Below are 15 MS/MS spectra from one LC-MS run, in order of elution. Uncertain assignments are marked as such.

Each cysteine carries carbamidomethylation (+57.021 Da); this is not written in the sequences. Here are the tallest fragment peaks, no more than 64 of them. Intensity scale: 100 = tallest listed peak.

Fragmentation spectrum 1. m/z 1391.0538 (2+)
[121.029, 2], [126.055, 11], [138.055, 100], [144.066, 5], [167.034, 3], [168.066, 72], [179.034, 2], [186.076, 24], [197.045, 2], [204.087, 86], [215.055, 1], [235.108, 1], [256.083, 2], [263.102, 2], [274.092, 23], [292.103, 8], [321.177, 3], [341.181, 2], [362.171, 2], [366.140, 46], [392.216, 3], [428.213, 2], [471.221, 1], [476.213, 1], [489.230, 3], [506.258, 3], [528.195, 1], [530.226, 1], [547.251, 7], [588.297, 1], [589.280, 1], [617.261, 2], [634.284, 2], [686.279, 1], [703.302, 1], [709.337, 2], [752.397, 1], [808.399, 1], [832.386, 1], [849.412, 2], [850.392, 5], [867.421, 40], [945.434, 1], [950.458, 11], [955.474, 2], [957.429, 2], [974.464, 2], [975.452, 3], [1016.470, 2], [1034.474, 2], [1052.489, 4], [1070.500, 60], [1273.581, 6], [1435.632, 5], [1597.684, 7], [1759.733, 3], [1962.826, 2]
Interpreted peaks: [(321.177, "y3 +SSK"), (392.216, "y4 +A"), (506.258, "y5 +N"), (752.397, "y7 +FV"), (263.102, "b2 +DF"), (362.171, "b3 +V"), (476.213, "b4 +N"), (547.251, "b5 +A"), (634.284, "b6 +S"), (489.230, "y5-NH3"), (588.297, "y6-NH3"), (530.226, "b5-NH3"), (617.261, "b6-NH3"), (703.302, "b7-H2O"), (235.108, "a2"), (138.055, "HexNAc fragment oxonium"), (144.066, "HexNAc fragment oxonium"), (168.066, "HexNAc-2H2O oxonium"), (186.076, "HexNAc-H2O oxonium"), (204.087, "HexNAc oxonium"), (274.092, "NeuAc-H2O oxonium"), (292.103, "NeuAc oxonium"), (366.140, "HexHexNAc oxonium"), (528.195, "Hex2HexNAc oxonium"), (867.421, "Y0"), (1070.500, "Y1"), (1273.581, "Y2"), (1435.632, "Y3"), (1597.684, "Y4"), (1759.733, "Y5")]
Likeliest peptide: DFVN(HexNAc4Hex5NeuAc1)ASSK (prob. 90%)
Molecular formula: C110H177N15O67 | Precursor error: +0.9 ppm | Explained intensity: 88% | Residues whose order the peaks leave open: S7-K8

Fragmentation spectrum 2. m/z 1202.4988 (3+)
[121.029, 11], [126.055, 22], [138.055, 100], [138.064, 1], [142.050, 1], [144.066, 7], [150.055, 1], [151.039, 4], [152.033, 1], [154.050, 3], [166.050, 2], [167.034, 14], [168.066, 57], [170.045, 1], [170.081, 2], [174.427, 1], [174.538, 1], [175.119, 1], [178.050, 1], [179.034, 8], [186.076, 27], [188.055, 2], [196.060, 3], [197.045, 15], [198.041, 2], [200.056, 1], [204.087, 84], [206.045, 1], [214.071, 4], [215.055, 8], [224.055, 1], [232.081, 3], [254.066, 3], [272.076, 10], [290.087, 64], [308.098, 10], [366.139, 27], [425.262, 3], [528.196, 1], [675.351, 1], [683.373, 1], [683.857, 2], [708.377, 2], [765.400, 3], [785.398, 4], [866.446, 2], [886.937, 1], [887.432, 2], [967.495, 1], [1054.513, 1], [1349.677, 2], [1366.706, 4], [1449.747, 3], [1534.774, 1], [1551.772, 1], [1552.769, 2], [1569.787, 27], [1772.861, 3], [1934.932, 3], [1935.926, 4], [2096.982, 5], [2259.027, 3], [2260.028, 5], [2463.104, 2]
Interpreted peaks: [(175.119, "y1 +R"), (425.262, "y3 +HL"), (708.377, "y6 +PGE"), (765.400, "y7 +G"), (866.446, "y8 +T"), (967.495, "y9 +T"), (138.055, "HexNAc fragment oxonium"), (144.066, "HexNAc fragment oxonium"), (168.066, "HexNAc-2H2O oxonium"), (186.076, "HexNAc-H2O oxonium"), (204.087, "HexNAc oxonium"), (290.087, "NeuGc-H2O oxonium"), (308.098, "NeuGc oxonium"), (366.139, "HexHexNAc oxonium"), (528.196, "Hex2HexNAc oxonium"), (683.857, "Y0++"), (785.398, "Y1++"), (886.937, "Y2++"), (1366.706, "Y0"), (1569.787, "Y1"), (1772.861, "Y2"), (1934.932, "Y3"), (2096.982, "Y4"), (2259.027, "Y5"), (887.432, "Y2++ isotope"), (1935.926, "Y3 isotope"), (2260.028, "Y5 isotope")]
Likeliest peptide: VVN(HexNAc4Hex5NeuGc2)STTGPGEHLR as its M+2 isotope (prob. 90%)
Molecular formula: C141H231N25O83 | Explained intensity: 76% | Residues whose order the peaks leave open: V1-S4, P8-E10, H11-L12

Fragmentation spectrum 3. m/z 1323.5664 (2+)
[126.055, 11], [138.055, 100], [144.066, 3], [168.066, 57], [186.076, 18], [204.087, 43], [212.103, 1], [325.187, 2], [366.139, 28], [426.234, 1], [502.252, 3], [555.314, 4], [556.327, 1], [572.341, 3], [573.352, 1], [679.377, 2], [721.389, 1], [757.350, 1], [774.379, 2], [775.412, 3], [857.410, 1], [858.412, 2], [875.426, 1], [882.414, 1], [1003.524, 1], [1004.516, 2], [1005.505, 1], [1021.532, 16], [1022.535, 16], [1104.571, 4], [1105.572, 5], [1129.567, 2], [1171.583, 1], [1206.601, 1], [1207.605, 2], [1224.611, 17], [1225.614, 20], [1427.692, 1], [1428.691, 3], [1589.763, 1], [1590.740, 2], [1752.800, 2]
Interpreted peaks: [(572.341, "y5"), (774.379, "b8"), (875.426, "b9 +T"), (555.314, "y5-NH3"), (757.350, "b8-NH3"), (857.410, "b9-H2O"), (858.412, "b9-NH3"), (138.055, "HexNAc fragment oxonium"), (144.066, "HexNAc fragment oxonium"), (168.066, "HexNAc-2H2O oxonium"), (186.076, "HexNAc-H2O oxonium"), (204.087, "HexNAc oxonium"), (366.139, "HexHexNAc oxonium"), (1021.532, "Y0"), (1224.611, "Y1"), (1427.692, "Y2"), (1589.763, "Y3"), (212.103, "internal PN"), (325.187, "internal PNL"), (426.234, "internal PNLT"), (1022.535, "Y0 isotope"), (1225.614, "Y1 isotope"), (1428.691, "Y2 isotope")]
Likeliest peptide: AFSGSPN(HexNAc4Hex5)LTK as its M+2 isotope (prob. 90%)
Molecular formula: C107H174N16O60 | Explained intensity: 88% | Residues whose order the peaks leave open: A1-S5, P6-L8

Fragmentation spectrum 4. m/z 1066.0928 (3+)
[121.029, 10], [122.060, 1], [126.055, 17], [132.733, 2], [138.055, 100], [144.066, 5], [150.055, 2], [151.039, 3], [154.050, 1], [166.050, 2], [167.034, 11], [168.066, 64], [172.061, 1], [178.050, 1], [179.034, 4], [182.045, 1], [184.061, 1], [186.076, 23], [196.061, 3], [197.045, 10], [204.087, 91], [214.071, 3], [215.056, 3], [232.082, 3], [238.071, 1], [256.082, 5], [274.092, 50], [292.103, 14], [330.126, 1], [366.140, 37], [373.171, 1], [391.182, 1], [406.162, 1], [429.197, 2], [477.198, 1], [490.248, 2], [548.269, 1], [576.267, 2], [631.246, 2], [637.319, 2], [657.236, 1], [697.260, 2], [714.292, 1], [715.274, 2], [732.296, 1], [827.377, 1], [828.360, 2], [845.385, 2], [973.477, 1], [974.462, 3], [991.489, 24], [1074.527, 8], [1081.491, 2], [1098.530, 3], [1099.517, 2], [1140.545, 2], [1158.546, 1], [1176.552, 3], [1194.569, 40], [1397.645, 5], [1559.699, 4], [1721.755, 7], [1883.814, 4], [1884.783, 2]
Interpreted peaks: [(631.246, "b6"), (732.296, "b7 +T"), (845.385, "b8 +L"), (714.292, "b7-H2O"), (715.274, "b7-NH3"), (827.377, "b8-H2O"), (828.360, "b8-NH3"), (138.055, "HexNAc fragment oxonium"), (144.066, "HexNAc fragment oxonium"), (168.066, "HexNAc-2H2O oxonium"), (186.076, "HexNAc-H2O oxonium"), (204.087, "HexNAc oxonium"), (274.092, "NeuAc-H2O oxonium"), (292.103, "NeuAc oxonium"), (366.140, "HexHexNAc oxonium"), (657.236, "HexHexNAcNeuAc oxonium"), (991.489, "Y0"), (1194.569, "Y1"), (1397.645, "Y2"), (1559.699, "Y3"), (1721.755, "Y4"), (1883.814, "Y5")]
Likeliest peptide: LGACN(HexNAc4Hex5NeuAc2)DTLK (prob. 90%)
Molecular formula: C124H206N18O76S | Precursor error: +1.2 ppm | Explained intensity: 79% | Residues whose order the peaks leave open: L1-D6

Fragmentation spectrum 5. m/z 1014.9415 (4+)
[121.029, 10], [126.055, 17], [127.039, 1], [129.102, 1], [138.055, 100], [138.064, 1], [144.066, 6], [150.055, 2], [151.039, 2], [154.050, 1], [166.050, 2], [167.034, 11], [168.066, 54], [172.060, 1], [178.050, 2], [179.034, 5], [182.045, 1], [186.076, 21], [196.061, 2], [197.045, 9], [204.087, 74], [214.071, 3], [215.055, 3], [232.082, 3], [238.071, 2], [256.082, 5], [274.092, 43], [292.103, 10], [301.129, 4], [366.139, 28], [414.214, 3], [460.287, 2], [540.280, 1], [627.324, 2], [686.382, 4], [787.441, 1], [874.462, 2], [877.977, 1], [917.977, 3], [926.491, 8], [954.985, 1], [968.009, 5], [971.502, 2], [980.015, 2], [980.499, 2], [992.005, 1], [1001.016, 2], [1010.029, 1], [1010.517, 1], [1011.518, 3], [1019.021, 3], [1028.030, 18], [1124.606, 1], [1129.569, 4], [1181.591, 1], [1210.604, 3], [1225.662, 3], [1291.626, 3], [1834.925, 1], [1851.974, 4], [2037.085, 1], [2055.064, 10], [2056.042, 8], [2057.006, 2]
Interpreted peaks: [(460.287, "y4"), (686.382, "y6 +PE"), (874.462, "y8 +ST"), (1011.518, "y9 +H"), (1124.606, "y10 +L"), (1225.662, "y11 +T"), (301.129, "b2 +YH"), (414.214, "b3 +L"), (627.324, "b5 +NV"), (129.102, "y1-H2O"), (138.055, "HexNAc fragment oxonium"), (144.066, "HexNAc fragment oxonium"), (168.066, "HexNAc-2H2O oxonium"), (186.076, "HexNAc-H2O oxonium"), (204.087, "HexNAc oxonium"), (274.092, "NeuAc-H2O oxonium"), (292.103, "NeuAc oxonium"), (366.139, "HexHexNAc oxonium"), (926.491, "Y0++"), (1028.030, "Y1++"), (1129.569, "Y2++"), (1210.604, "Y3++"), (1291.626, "Y4++"), (1851.974, "Y0"), (2055.064, "Y1"), (540.280, "internal PEANK")]
Likeliest peptide: YHLN(HexNAc4Hex5NeuAc2)VTLHSTPEANKK (prob. 90%)
Molecular formula: C166H266N30O86 | Precursor error: +0.1 ppm | Explained intensity: 77% | Residues whose order the peaks leave open: Y1-H2, N4-V5, S9-T10, P11-E12, A13-K16

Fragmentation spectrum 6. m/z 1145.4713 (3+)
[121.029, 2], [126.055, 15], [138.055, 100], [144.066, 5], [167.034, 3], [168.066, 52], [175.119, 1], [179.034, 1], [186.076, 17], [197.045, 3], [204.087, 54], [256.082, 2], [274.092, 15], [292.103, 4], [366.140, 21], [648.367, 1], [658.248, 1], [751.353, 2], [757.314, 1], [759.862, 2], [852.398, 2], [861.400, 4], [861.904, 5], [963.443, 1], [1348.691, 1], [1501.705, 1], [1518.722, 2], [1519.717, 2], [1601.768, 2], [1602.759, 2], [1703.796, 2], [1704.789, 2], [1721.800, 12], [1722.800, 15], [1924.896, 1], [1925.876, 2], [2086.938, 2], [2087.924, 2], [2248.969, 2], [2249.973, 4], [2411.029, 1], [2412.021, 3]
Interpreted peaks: [(175.119, "y1 +R"), (648.367, "y6"), (658.248, "b5"), (757.314, "b6 +V"), (138.055, "HexNAc fragment oxonium"), (144.066, "HexNAc fragment oxonium"), (168.066, "HexNAc-2H2O oxonium"), (186.076, "HexNAc-H2O oxonium"), (204.087, "HexNAc oxonium"), (274.092, "NeuAc-H2O oxonium"), (292.103, "NeuAc oxonium"), (366.140, "HexHexNAc oxonium"), (759.862, "Y0++"), (861.400, "Y1++"), (1518.722, "Y0"), (1721.800, "Y1"), (1924.896, "Y2"), (2086.938, "Y3"), (2248.969, "Y4"), (2411.029, "Y5"), (861.904, "Y1++ isotope"), (1519.717, "Y0 isotope"), (1722.800, "Y1 isotope"), (2087.924, "Y3 isotope"), (2249.973, "Y4 isotope"), (2412.021, "Y5 isotope")]
Likeliest peptide: EEDFHVN(HexNAc4Hex5NeuAc1)ATTTVR as its M+2 isotope (prob. 90%)
Molecular formula: C137H218N24O77 | Explained intensity: 88% | Residues whose order the peaks leave open: E1-H5, A8-V12

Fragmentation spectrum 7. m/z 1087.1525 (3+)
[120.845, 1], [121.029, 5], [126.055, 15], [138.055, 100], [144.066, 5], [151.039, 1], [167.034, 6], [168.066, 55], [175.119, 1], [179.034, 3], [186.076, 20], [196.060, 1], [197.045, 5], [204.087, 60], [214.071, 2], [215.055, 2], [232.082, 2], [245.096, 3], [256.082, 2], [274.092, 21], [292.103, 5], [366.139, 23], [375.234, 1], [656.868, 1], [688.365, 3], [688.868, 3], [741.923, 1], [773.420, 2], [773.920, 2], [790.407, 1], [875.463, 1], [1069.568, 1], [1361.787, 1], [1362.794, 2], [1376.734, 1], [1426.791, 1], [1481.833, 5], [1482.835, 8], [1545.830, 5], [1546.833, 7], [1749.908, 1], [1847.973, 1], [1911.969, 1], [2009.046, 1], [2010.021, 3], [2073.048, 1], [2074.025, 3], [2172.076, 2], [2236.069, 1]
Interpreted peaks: none made
Likeliest peptide: no peptide assigned

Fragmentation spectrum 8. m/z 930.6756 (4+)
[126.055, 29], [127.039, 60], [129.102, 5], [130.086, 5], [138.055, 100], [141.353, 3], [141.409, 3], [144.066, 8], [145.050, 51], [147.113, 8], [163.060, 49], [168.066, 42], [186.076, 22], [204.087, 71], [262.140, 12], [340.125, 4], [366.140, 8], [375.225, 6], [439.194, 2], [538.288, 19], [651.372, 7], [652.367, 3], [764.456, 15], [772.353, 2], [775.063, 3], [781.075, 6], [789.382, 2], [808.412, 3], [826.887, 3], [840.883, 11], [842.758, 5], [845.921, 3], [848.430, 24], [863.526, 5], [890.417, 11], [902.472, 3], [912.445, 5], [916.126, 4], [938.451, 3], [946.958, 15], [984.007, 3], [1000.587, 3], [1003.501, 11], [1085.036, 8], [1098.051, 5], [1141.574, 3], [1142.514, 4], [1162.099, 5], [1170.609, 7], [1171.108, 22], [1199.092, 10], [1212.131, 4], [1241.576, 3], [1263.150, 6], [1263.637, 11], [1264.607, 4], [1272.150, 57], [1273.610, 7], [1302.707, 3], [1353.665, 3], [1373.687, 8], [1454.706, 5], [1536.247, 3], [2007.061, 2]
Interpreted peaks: [(147.113, "y1 +K"), (262.140, "y2 +D"), (375.225, "y3 +L"), (538.288, "y4 +Y"), (651.372, "y5 +I"), (764.456, "y6 +L"), (863.526, "y7 +V"), (1000.587, "y8 +H"), (1302.707, "y11 +STN"), (340.125, "b3 +SDH"), (439.194, "b4 +V"), (129.102, "y1-H2O"), (130.086, "y1-NH3"), (138.055, "HexNAc fragment oxonium"), (144.066, "HexNAc fragment oxonium"), (168.066, "HexNAc-2H2O oxonium"), (186.076, "HexNAc-H2O oxonium"), (204.087, "HexNAc oxonium"), (366.140, "HexHexNAc oxonium"), (848.430, "Y1+++"), (916.126, "Y2+++"), (1170.609, "Y0++"), (1272.150, "Y1++"), (1373.687, "Y2++"), (1454.706, "Y3++"), (1171.108, "Y0++ isotope")]
Likeliest peptide: SDHVN(HexNAc2Hex6)RTEVSTNHVLIYLDK as its M+1 isotope (prob. 90%)
Molecular formula: C153H248N32O74 | Explained intensity: 56% | Residues whose order the peaks leave open: S1-H3, N5-V9, S10-N12

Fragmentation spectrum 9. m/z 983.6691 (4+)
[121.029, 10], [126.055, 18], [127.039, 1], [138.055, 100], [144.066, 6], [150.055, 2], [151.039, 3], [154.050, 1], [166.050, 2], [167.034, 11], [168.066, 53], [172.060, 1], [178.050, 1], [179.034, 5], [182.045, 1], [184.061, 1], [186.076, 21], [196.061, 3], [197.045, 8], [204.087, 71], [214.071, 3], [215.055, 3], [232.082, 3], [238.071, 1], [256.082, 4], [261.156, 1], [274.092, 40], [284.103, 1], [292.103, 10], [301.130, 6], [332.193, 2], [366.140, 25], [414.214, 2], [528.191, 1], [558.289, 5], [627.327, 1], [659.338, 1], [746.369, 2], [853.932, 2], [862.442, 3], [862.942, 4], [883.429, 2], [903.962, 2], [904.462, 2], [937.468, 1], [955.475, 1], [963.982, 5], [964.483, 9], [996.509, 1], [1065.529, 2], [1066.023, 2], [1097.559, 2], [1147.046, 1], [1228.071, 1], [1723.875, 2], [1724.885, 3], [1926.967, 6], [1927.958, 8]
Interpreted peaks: [(261.156, "y2 +NK"), (332.193, "y3 +A"), (558.289, "y5 +PE"), (659.338, "y6 +T"), (746.369, "y7 +S"), (883.429, "y8 +H"), (996.509, "y9 +L"), (1097.559, "y10 +T"), (301.130, "b2 +YH"), (414.214, "b3 +L"), (627.327, "b5 +NV"), (138.055, "HexNAc fragment oxonium"), (144.066, "HexNAc fragment oxonium"), (168.066, "HexNAc-2H2O oxonium"), (186.076, "HexNAc-H2O oxonium"), (204.087, "HexNAc oxonium"), (274.092, "NeuAc-H2O oxonium"), (292.103, "NeuAc oxonium"), (366.140, "HexHexNAc oxonium"), (528.191, "Hex2HexNAc oxonium"), (862.442, "Y0++"), (963.982, "Y1++"), (1723.875, "Y0"), (1926.967, "Y1"), (862.942, "Y0++ isotope"), (964.483, "Y1++ isotope"), (1724.885, "Y0 isotope"), (1927.958, "Y1 isotope")]
Likeliest peptide: YHLNVTLHSTPEANK plus an N-glycan near 2206 Da; its composition is open, taking the precursor as the M+2 isotope peak (prob. 90%)

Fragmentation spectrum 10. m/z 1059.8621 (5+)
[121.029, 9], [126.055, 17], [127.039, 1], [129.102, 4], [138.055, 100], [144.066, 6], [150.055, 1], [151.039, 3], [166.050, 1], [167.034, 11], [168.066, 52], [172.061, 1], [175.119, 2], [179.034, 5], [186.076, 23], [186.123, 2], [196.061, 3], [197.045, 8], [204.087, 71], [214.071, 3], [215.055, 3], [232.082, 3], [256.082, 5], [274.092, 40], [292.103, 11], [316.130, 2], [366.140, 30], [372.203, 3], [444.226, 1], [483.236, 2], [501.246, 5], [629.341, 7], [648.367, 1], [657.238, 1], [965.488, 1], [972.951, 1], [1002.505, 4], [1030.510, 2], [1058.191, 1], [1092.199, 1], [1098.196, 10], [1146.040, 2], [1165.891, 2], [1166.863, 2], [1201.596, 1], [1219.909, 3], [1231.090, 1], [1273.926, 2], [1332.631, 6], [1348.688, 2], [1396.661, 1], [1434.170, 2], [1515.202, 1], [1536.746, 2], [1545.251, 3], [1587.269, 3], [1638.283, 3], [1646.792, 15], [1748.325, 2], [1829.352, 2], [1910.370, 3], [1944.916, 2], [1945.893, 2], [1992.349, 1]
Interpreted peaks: [(175.119, "y1 +R"), (648.367, "y6"), (1231.090, "y21++"), (186.123, "b2 +GK"), (372.203, "b3 +W"), (501.246, "b4 +E"), (629.341, "b5 +K"), (1002.505, "b8 +PFE"), (1944.916, "b16"), (972.951, "b16++"), (483.236, "b4-H2O"), (138.055, "HexNAc fragment oxonium"), (144.066, "HexNAc fragment oxonium"), (168.066, "HexNAc-2H2O oxonium"), (186.076, "HexNAc-H2O oxonium"), (204.087, "HexNAc oxonium"), (274.092, "NeuAc-H2O oxonium"), (292.103, "NeuAc oxonium"), (366.140, "HexHexNAc oxonium"), (657.238, "HexHexNAcNeuAc oxonium"), (1030.510, "Y0+++"), (1098.196, "Y1+++"), (1165.891, "Y2+++"), (1219.909, "Y3+++"), (1273.926, "Y4+++"), (1545.251, "Y0++"), (1748.325, "Y2++"), (1829.352, "Y3++"), (1910.370, "Y4++"), (316.130, "internal WE"), (444.226, "internal KWE")]
Likeliest peptide: GKWEKPFEPENTKEEDFHVN(HexNAc4Hex5NeuAc2)ATTTVR as its M+1 isotope (prob. 90%)
Molecular formula: C221H341N43O106 | Explained intensity: 76% | Residues whose order the peaks leave open: G1-K2, P6-E8, P9-D16, F17-N20, A21-V25

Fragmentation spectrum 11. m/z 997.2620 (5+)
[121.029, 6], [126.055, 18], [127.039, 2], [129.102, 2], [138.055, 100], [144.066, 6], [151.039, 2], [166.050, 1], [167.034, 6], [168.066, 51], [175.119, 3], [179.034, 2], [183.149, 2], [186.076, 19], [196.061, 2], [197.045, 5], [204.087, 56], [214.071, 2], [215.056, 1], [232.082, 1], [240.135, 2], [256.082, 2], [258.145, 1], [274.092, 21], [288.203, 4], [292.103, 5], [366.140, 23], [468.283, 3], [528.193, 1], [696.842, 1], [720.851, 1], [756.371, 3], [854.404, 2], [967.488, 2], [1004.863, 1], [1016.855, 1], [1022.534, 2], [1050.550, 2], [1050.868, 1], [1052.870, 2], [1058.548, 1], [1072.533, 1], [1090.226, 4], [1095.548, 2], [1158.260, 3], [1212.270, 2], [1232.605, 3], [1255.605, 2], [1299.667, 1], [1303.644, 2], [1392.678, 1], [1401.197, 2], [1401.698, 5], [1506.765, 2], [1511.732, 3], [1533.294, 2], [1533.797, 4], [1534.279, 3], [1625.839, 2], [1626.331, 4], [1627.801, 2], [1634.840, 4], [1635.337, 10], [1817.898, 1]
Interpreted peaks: [(175.119, "y1 +R"), (854.404, "y7"), (967.488, "y8 +L"), (1095.548, "y9 +Q"), (1232.605, "y10 +H"), (1303.644, "y11 +A"), (720.851, "y12++ +H"), (1511.732, "y13 +A"), (756.371, "y13++"), (1299.667, "y23++"), (258.145, "b2 +EK"), (468.283, "b4 +PI"), (240.135, "b2-H2O"), (138.055, "HexNAc fragment oxonium"), (144.066, "HexNAc fragment oxonium"), (168.066, "HexNAc-2H2O oxonium"), (186.076, "HexNAc-H2O oxonium"), (204.087, "HexNAc oxonium"), (366.140, "HexHexNAc oxonium"), (528.193, "Hex2HexNAc oxonium"), (1022.534, "Y0+++"), (1090.226, "Y1+++"), (1533.294, "Y0++"), (1634.840, "Y1++"), (1533.797, "Y0++ isotope"), (1635.337, "Y1++ isotope")]
Likeliest peptide: EKPIPNKTVFVSVDAHAHQLSFTTNER, glycosylated (about 1915 Da of glycan, composition uncertain), taking the precursor as the M+2 isotope peak (prob. 90%)

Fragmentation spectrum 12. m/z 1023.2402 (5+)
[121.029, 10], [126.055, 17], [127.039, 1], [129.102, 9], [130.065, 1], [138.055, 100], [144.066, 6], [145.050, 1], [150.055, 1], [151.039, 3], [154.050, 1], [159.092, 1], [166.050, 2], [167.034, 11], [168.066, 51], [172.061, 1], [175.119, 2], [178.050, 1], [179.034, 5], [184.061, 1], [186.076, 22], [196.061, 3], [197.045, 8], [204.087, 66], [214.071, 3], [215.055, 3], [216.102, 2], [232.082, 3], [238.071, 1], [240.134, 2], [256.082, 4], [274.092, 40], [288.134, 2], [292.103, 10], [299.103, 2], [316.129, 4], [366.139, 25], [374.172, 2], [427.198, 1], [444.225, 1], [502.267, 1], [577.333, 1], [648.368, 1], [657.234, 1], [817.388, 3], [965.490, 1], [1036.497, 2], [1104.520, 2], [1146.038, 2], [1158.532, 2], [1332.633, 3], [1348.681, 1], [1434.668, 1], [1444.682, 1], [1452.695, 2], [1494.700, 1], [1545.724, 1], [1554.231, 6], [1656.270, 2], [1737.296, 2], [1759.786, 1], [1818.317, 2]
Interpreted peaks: [(175.119, "y1 +R"), (577.333, "y5"), (648.368, "y6 +A"), (316.129, "b2 +WE"), (444.225, "b3 +K"), (817.388, "b6 +PFE"), (1759.786, "b14"), (427.198, "b3-NH3"), (288.134, "a2"), (138.055, "HexNAc fragment oxonium"), (144.066, "HexNAc fragment oxonium"), (168.066, "HexNAc-2H2O oxonium"), (186.076, "HexNAc-H2O oxonium"), (204.087, "HexNAc oxonium"), (274.092, "NeuAc-H2O oxonium"), (292.103, "NeuAc oxonium"), (366.139, "HexHexNAc oxonium"), (657.234, "HexHexNAcNeuAc oxonium"), (1036.497, "Y1+++"), (1452.695, "Y0++"), (1554.231, "Y1++"), (374.172, "internal PFE"), (502.267, "internal EKPF"), (159.092, "imm W")]
Likeliest peptide: WEKPFEPENTKEEDFHVNATTTVR plus an N-glycan near 2206 Da; its composition is open, taking the precursor as the M+2 isotope peak (prob. 90%)

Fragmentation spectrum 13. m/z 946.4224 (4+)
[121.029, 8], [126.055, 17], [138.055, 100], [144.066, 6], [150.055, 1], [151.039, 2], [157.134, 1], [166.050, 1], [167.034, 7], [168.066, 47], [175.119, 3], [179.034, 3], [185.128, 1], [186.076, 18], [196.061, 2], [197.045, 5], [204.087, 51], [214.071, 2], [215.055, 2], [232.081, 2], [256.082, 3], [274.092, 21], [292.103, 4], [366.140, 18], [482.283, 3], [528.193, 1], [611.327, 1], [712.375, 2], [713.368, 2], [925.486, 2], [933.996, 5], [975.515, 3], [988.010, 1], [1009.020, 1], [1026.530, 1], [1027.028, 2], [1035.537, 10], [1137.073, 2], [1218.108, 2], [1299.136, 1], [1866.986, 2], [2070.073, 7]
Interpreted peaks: [(175.119, "y1 +R"), (482.283, "y4 +GHI"), (611.327, "y5 +E"), (712.375, "y6 +T"), (185.128, "b2 +AI"), (713.368, "b6"), (157.134, "a2"), (138.055, "HexNAc fragment oxonium"), (144.066, "HexNAc fragment oxonium"), (168.066, "HexNAc-2H2O oxonium"), (186.076, "HexNAc-H2O oxonium"), (204.087, "HexNAc oxonium"), (274.092, "NeuAc-H2O oxonium"), (292.103, "NeuAc oxonium"), (366.140, "HexHexNAc oxonium"), (528.193, "Hex2HexNAc oxonium"), (933.996, "Y0++"), (1035.537, "Y1++"), (1137.073, "Y2++"), (1218.108, "Y3++"), (1299.136, "Y4++"), (1866.986, "Y0"), (2070.073, "Y1")]
Likeliest peptide: AIINDWISN(HexNAc4Hex5NeuAc1)KTEGHIR as its M+2 isotope (prob. 90%)
Molecular formula: C155H250N30O78 | Explained intensity: 82% | Residues whose order the peaks leave open: A1-I2, I3-W6, I7-K10, G13-I15

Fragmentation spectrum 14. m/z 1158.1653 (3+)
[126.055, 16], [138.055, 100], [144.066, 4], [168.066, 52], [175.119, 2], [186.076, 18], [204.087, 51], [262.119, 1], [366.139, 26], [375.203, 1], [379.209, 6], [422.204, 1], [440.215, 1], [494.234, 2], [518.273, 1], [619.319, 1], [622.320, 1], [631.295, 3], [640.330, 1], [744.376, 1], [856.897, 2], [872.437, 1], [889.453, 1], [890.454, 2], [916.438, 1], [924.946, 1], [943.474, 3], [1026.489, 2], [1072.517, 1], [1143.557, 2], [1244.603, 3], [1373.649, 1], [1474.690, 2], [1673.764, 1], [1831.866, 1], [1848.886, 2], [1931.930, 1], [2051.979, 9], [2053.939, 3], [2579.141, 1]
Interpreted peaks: [(175.119, "y1 +R"), (379.209, "y3 +GF"), (494.234, "y4 +D"), (631.295, "y5 +H"), (744.376, "y6 +I"), (872.437, "y7 +Q"), (943.474, "y8 +A"), (1072.517, "y9 +E"), (1143.557, "y10 +A"), (1244.603, "y11 +T"), (1373.649, "y12 +E"), (1474.690, "y13 +T"), (262.119, "b2 +FN"), (375.203, "b3 +L"), (138.055, "HexNAc fragment oxonium"), (144.066, "HexNAc fragment oxonium"), (168.066, "HexNAc-2H2O oxonium"), (186.076, "HexNAc-H2O oxonium"), (204.087, "HexNAc oxonium"), (366.139, "HexHexNAc oxonium"), (924.946, "Y0++"), (1026.489, "Y1++"), (1848.886, "Y0"), (2051.979, "Y1"), (2579.141, "Y4")]
Likeliest peptide: FN(HexNAc4Hex5)LTETAEAQIHDGFR as its M+1 isotope (prob. 90%)
Molecular formula: C143H223N27O72 | Explained intensity: 89% | Residues whose order the peaks leave open: F1-N2, G14-F15

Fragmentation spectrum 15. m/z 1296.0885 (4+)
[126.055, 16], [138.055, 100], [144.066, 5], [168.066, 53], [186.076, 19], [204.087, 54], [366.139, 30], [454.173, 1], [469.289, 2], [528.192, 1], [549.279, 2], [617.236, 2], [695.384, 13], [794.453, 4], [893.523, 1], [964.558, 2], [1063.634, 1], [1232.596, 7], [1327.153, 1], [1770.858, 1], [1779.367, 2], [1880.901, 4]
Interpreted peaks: [(469.289, "y4"), (695.384, "y6 +PE"), (794.453, "y7 +V"), (893.523, "y8 +V"), (964.558, "y9 +A"), (1063.634, "y10 +V"), (1327.153, "y24++"), (138.055, "HexNAc fragment oxonium"), (144.066, "HexNAc fragment oxonium"), (168.066, "HexNAc-2H2O oxonium"), (186.076, "HexNAc-H2O oxonium"), (204.087, "HexNAc oxonium"), (366.139, "HexHexNAc oxonium"), (528.192, "Hex2HexNAc oxonium"), (1779.367, "Y0++"), (1880.901, "Y1++"), (549.279, "internal PEHGK")]
Likeliest peptide: SLGSVN(HexNAc4Hex5)FTVSAEALESQELCENEVAVVPEHGKK as its M+1 isotope (prob. 90%)
Molecular formula: C214H347N45O100S | Explained intensity: 91% | Residues whose order the peaks leave open: S1-V9, S10-E23, P28-E29, H30-K33

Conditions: Digestion: trypsin. For these measurements the instrument was Q Exactive and fragmentation was done by HCD.